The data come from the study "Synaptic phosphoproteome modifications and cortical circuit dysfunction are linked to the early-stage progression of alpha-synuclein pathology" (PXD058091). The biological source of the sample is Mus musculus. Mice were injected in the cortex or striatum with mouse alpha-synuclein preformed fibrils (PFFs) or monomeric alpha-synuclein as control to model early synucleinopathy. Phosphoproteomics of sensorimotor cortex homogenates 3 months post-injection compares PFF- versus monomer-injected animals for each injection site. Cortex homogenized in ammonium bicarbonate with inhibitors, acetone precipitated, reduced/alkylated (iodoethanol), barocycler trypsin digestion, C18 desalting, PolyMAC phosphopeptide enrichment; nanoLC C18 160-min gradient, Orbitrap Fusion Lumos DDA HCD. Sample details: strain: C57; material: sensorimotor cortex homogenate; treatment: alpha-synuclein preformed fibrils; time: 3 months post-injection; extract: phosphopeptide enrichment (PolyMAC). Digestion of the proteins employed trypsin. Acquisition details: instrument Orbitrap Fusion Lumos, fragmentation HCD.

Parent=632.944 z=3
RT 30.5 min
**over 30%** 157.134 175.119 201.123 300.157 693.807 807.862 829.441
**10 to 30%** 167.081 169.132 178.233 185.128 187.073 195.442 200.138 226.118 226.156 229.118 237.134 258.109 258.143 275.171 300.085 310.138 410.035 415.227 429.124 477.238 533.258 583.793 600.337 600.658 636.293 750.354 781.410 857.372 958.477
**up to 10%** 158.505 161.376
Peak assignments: 275.171 y2 +QK; 829.441 y7; 415.227 y7++; 958.477 y8 +E; 185.128 b2 +AL; 300.157 b3 +D; 258.143 y2-NH3; 636.293 y11-H3PO4++; 693.807 y12-H3PO4++; 750.354 y13-H3PO4++; 807.862 y14-H3PO4++; 157.134 a2; 200.138 internal AK; 201.123 internal LD-CO; 229.118 internal LD; 258.109 internal EQ
Top hit: ALDIDS(+79.97)DEEPEAKEQK
How sure: highly likely
Modifications: phosphorylation on S6 | Formula: C75H122N19O36P | Neutral mass: 1895.810 Da